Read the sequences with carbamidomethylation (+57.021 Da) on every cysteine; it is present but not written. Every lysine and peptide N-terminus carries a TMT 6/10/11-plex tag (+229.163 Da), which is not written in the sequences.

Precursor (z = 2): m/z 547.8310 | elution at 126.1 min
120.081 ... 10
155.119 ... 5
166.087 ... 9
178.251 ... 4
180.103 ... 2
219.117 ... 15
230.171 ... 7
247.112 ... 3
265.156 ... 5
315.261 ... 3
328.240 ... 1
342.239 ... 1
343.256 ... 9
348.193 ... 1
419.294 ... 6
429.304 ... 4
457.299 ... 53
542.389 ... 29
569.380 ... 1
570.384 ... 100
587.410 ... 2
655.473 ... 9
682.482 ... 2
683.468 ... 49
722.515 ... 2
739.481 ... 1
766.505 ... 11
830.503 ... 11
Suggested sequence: LNLIM(ox)VF (0.99)
Mass error: +6.0 ppm
Explained intensity: 92%
Cleavages seen: 6 of 6
From protein: Bifunctional purine biosynthesis protein PurH (purH, B8FP05)
Organism: Desulfitobacterium hafniense
Measured neutral mass: 1093.647 Da
Specificity: one end was not made by the enzyme
Fragment annotation:
ion	m/z
immonium F	120.081
y1	166.087
M(ox)V-28 internal	219.117
cleaved tag	230.171
M(ox)V internal	247.112
y2	265.156
a1	315.261
b1	343.256
y3-64	348.193
a2	429.304
b2	457.299
a3	542.389
b3	570.384
a4	655.473
b4	683.468
b5-64	766.505
b5	830.503

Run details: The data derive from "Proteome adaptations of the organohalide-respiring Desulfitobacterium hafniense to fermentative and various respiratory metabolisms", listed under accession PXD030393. Origin (species): Desulfitobacterium hafniense DCB-2. Recorded for this sample: strain: DCB-2; material: cells; extract: OFF-Gel peptide fraction; fraction: 06. Enzyme used for proteolysis: trypsin. Run on Orbitrap Fusion Lumos, fragmented with HCD.